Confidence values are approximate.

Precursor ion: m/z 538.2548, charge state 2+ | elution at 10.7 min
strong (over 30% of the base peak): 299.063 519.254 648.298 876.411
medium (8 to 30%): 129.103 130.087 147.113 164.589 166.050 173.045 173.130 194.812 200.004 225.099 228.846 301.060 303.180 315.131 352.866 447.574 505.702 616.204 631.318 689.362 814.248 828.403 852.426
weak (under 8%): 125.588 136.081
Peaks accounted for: 303.18 -> y2 +QR, 519.25 -> y4 +SE, 648.30 -> y5 +E, 876.41 -> y7 +DL, 315.13 -> b3 +AQD
Ranked matches:
1) AQDLESEQR, 0.99
Modifications: none | Elemental formula: C42H70N14O19 | Theoretical neutral mass: 1074.4942 Da | Share of listed intensity explained: 41% | Bond coverage: 5 of 8 | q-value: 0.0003 | From protein: Uncharacterized protein (THSYN_15405, A0A2K8U9B9) | Taxon: Candidatus Thiodictyon | Measured neutral mass: 1074.495 Da | Order not shown by the fragments: A1-Q2, S6-E7, Q8-R9

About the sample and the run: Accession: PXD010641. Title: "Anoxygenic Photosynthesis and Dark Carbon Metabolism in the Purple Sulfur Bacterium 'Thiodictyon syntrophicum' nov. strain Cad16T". This sample is of Candidatus Thiodictyon syntrophicum str. Cad16 origin. Purple sulfur bacterium str. Cad16T cultures were incubated in dialysis bags in the Lake Cadagno chemocline for three months. Samples were taken during day (light) and night (dark) to compare the proteome by label-free quantitative proteomics. Cell pellets lysed in sodium deoxycholate, sonicated, digested with iST kit; nanoLC C18 column, Q Exactive DDA, label-free quantification with MaxQuant. Conditions of this sample: strain: Cad16T; genome: GCA_002813775.1; material: cells from in situ dialysis bag culture; medium: autotrophic Pfennig's medium II; setting: Lake Cadagno chemocline, in situ. Proteolysis was carried out with trypsin. Fragmentation was carried out by HCD, with Q Exactive as the instrument.